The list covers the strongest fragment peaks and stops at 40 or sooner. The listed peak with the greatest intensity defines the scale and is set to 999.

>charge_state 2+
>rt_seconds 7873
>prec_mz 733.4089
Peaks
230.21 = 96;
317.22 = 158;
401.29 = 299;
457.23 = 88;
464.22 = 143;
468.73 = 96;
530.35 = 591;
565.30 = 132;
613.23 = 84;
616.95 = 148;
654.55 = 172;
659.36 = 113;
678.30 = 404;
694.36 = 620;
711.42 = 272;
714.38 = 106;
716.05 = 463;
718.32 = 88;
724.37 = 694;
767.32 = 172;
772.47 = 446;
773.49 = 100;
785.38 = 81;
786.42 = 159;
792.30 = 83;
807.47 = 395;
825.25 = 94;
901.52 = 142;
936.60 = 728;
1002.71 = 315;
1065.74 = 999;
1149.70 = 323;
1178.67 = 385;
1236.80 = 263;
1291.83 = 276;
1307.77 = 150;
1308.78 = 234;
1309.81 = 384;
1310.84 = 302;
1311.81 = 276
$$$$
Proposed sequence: [TMT6plex]-SFTEIEEILR
Reliability: 0.99
PTMs: a TMT 6/10/11-plex tag on the N-terminus
Calculated mass: 1464.8027 Da
Precursor error: +0.4 ppm
Source protein: AMP-activated protein kinase glycogen-binding domain-containing protein (PAPYR_6562, A0ABQ8UGH8)
Location: 10-19
Taxon: Paratrimastix pyriformis
Fragment ions: [(317.22, "b1"), (401.29, "y3"), (464.22, "b2"), (530.35, "y4"), (565.30, "b3"), (659.36, "y5"), (694.36, "b4"), (724.37, "precursor-H2O 2+"), (772.47, "y6"), (773.49, "y6 M+1"), (807.47, "b5"), (901.52, "y7"), (936.60, "b6"), (1002.71, "y8"), (1149.70, "y9"), (1178.67, "b8"), (1291.83, "b9")]

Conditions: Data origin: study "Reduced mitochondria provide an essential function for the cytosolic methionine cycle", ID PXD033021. Organism(s): Paratrimastix pyriformis. The sample: material: cells; tmt channels: differential centrifugation subcellular fractions (LOPIT). The peptides result from digestion with trypsin. The instrument in this experiment was Orbitrap Fusion; ions were fragmented by CID. The fragment scans are low resolution (about ±0.5 m/z).